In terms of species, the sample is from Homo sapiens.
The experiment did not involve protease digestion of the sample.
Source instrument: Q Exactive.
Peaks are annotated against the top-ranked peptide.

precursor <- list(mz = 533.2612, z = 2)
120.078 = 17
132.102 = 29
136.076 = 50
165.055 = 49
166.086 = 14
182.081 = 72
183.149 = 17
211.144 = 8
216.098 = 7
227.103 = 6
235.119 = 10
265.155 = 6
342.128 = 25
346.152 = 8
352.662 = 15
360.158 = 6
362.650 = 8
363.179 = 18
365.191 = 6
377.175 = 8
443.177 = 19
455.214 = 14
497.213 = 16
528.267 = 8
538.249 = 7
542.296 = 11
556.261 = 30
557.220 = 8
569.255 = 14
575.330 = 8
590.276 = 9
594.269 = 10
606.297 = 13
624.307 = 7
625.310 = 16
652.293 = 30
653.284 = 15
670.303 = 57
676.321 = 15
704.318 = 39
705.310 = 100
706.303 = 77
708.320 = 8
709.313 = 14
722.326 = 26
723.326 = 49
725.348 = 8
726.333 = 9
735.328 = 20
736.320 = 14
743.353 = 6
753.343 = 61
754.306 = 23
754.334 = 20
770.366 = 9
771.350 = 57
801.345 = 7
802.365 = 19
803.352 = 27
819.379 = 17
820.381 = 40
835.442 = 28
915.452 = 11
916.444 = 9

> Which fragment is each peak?
182.081 is y1, 443.177 is b4, 556.261 is b5, 670.303 is b6, 771.350 is b7, 538.249 is b5-18, 652.293 is b6-18, 653.284 is b6-17, 753.343 is b7-18, 528.267 is a5, 743.353 is a7, 342.128 is int. PED, 455.214 is int. PEDL, 569.255 is int. PEDLN, 136.076 is Y immonium

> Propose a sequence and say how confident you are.
TPEDLNTIY, almost certain

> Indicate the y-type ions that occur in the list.
y1.

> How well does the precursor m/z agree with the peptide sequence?
A theoretical m/z of 533.2586 puts the error at +4.9 ppm.

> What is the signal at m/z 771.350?
m/z 771.350 is labelled b7, which refers to the first 7 residues (TPEDLNT), charge 1+.